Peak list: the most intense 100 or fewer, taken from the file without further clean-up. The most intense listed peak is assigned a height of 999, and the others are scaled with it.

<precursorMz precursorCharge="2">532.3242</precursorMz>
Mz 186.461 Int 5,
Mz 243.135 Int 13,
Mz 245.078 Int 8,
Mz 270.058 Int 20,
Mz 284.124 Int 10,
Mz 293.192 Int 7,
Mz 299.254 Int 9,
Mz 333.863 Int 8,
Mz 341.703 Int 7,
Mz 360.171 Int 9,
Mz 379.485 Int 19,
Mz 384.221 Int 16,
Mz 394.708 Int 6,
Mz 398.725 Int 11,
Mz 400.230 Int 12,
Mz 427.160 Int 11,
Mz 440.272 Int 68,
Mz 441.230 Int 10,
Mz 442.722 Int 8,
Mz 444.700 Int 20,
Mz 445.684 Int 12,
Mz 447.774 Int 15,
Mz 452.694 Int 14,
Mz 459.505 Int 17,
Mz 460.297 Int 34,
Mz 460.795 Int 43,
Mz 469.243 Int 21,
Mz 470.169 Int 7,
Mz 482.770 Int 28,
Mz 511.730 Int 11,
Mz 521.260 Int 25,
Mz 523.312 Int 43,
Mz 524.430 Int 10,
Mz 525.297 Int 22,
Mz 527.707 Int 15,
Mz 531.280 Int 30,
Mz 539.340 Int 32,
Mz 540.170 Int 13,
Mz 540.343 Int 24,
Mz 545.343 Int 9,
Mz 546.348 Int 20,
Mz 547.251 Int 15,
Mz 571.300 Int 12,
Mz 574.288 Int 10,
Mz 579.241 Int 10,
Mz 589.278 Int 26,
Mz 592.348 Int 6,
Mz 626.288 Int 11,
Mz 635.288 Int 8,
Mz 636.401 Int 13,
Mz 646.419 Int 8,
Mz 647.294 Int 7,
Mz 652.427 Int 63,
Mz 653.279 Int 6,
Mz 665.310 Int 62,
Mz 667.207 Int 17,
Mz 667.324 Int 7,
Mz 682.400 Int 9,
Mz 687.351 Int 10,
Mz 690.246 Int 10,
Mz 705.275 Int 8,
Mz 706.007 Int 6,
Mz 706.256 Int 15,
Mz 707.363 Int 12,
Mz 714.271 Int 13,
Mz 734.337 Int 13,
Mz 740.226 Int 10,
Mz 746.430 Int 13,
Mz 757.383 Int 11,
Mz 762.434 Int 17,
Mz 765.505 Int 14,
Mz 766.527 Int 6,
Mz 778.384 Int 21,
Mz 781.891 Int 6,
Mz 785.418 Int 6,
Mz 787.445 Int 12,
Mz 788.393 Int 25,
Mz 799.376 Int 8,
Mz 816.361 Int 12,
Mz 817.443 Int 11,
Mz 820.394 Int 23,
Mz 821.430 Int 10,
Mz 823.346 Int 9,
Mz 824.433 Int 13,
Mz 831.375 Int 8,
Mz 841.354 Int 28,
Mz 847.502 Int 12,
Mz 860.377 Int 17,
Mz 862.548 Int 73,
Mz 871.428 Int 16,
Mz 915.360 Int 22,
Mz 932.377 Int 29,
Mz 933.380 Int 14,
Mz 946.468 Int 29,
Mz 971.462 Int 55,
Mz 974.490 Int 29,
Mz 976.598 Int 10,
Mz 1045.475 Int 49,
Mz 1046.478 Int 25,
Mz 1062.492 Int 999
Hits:
1. SGGPLIVHKR: probable
Mods: none
Chemical formula: C47H82N16O12
Mass error: +3.8 ppm
Bond coverage: 7 of 9
Protein: Complement factor B (CFB, P00751)
Residues: 699-708
Peptide ends: one end was not made by the enzyme
Order taken from the database: H8-R10
Ions assigned: 440.272: y3, 539.340: y4, 652.427: y5, 765.505: y6, 862.548: y7, 460.297: y8(2+), 976.598: y9, 525.297: b6, 523.312: parent-18(2+), 540.343: y4 iso1

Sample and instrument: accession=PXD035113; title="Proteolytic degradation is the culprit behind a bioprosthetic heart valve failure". In terms of species, the sample is from Homo sapiens. Digested with trypsin. Acquisition instrument: maXis.